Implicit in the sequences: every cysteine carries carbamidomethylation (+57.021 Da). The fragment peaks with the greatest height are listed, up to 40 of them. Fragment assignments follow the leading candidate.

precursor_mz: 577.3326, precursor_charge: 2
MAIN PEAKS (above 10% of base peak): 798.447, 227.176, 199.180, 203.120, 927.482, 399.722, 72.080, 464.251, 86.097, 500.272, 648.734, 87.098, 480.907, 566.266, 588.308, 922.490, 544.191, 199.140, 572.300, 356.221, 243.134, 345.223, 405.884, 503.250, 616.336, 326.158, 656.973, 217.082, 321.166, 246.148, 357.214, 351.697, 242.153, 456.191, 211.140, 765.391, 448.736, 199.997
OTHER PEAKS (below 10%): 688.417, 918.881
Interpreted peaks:
- 345.22: y3
- 588.31: y5
- 798.45: y7
- 399.72: y7(2+)
- 927.48: y8
- 464.25: y8(2+)
- 227.18: b2
- 356.22: b3
- 199.18: a2
- 243.13: LE internal
- 72.08: Imm-V
- 86.10: Imm-L/I
Putative peptide: LLEPLQDVAR
Estimated confidence: 90%
Runners-up: none
Modifications: none
Mass error: +0.3 ppm
Share of listed intensity explained: 53%
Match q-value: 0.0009
Neutral mass: 1152.651 Da
Order not fixed by the main ion series: P4-L5, Q6-D7, V8-R10

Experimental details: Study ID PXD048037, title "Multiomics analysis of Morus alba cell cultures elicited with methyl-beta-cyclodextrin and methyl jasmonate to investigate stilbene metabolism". Biological source: Morus alba. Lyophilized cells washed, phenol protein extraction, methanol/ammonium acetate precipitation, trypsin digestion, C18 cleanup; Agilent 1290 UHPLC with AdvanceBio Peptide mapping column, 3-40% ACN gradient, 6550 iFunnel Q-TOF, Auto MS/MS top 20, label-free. Sample conditions: material: suspension culture cells; extract: total protein, phenol extraction, tryptic digest. The proteins were cleaved with trypsin. The fragmentation method was CID, and the measurements were made on 6550 iFunnel Q-TOF LC/MS.